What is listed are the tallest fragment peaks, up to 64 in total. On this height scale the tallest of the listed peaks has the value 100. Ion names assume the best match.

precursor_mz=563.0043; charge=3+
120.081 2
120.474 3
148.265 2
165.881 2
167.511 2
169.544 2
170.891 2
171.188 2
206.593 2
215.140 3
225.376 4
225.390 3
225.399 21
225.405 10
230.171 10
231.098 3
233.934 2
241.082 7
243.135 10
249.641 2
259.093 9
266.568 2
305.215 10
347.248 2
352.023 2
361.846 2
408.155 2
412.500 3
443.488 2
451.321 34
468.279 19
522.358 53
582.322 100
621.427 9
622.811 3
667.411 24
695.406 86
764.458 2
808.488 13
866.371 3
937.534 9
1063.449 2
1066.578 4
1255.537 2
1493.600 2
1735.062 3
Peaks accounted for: 215.140 [int LE-CO]; 231.098 [int EE-CO]; 241.082 [int EE-H2O]; 243.135 [int LE]; 259.093 [int EE]; 305.215 [whole tag]; 451.321 [y1+]; 468.279 [b1+]; 522.358 [y2+]; 582.322 [b2+]; 621.427 [y3+]; 667.411 [a3+]; 695.406 [b3+]; 808.488 [b4+]; 937.534 [b5+]; 1066.578 [b6+]
Call: [TMTpro]-YNILEEVAK[TMTpro]
Est. probability: 0.99
Elemental formula: C65[13C]14H129N13[15N]4O22
Calculated monoisotopic mass: 1685.9849 Da
Precursor mass error: +3.6 ppm
Order not fixed by the main ion series: none

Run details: The sample analysed here came from Rattus norvegicus. The sample: material: whole brain. The protease used was trypsin. Run on Orbitrap Fusion, fragmented with HCD.